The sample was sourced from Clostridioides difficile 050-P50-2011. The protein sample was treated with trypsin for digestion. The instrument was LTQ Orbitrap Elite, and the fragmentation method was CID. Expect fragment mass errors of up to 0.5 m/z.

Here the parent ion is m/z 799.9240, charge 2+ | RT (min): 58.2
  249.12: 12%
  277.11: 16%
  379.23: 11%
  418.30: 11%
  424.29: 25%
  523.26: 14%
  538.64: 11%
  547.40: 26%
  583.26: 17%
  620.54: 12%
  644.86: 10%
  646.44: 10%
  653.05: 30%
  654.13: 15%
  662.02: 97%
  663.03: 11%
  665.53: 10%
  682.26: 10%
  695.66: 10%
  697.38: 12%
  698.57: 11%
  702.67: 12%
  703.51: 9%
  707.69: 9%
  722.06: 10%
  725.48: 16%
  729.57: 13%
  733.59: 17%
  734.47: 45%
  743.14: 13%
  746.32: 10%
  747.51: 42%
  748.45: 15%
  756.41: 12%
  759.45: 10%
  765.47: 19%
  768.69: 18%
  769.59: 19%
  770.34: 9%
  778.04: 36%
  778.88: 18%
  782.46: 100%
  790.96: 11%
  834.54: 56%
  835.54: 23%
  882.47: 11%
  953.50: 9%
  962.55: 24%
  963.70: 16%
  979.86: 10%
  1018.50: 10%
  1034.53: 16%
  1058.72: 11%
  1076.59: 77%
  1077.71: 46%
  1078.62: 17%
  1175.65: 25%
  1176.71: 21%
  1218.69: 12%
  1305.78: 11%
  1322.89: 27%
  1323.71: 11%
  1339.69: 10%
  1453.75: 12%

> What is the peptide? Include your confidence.
1. LYFVNQTSVEGTIK 99%

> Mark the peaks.
277.11 is b2; 418.30 is y4; 424.29 is b3; 523.26 is b4; 547.40 is y5; 646.44 is y6; 653.05 is y12-18(2+); 662.02 is y12(2+); 733.59 is y7; 734.47 is y13-18(2+); 747.51 is b6-18; 765.47 is b6; 790.96 is p-18(2+); 834.54 is y8; 835.54 is y8+i; 953.50 is b8; 962.55 is y9; 963.70 is y9+i; 1034.53 is b9-18; 1076.59 is y10; 1077.71 is y10+i; 1175.65 is y11; 1176.71 is y11+i; 1305.78 is y12-17; 1322.89 is y12; 1323.71 is y12+i; 1339.69 is b12

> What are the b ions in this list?
b2, b3, b4, b6, b8 and b12.

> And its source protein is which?
ATP-dependent zinc metalloprotease FtsH (ftsH, A0A9P3YRT0), residues 52 to 65; the same sequence is also encoded elsewhere (other genes: 2).

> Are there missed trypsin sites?
Zero missed sites.

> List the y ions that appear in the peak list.
y4, y5, y6, y7, y8, y9, y10, y11 and y12.